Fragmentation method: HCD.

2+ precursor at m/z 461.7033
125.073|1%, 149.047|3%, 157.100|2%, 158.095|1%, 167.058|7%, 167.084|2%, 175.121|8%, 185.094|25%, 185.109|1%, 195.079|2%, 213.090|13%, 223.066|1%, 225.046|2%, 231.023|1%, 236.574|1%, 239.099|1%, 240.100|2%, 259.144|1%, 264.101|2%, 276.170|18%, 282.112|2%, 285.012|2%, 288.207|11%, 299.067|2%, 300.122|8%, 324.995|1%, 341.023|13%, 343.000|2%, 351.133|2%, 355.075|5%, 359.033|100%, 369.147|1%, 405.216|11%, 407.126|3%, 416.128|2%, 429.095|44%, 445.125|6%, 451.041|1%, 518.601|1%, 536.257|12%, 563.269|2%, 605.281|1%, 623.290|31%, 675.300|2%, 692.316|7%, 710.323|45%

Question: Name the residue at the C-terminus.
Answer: R = arginine.

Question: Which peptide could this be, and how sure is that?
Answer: DPSSMETR - 99%

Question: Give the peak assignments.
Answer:
m/z 158.095: y1-NH3
m/z 175.121: y1
m/z 185.094: a2
m/z 195.079: b2-H2O
m/z 213.090: b2
m/z 259.144: y2-NH3
m/z 276.170: y2
m/z 282.112: b3-H2O
m/z 300.122: b3
m/z 369.147: b4-H2O
m/z 405.216: y3
m/z 536.257: y4
m/z 605.281: y5-H2O
m/z 623.290: y5
m/z 692.316: y6-H2O
m/z 710.323: y6

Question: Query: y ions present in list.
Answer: y1, y2, y3, y4, y5 and y6.

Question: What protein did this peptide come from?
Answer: Glutaryl-CoA dehydrogenase, mitochondrial (GCDH, Q92947), residues 187 to 194.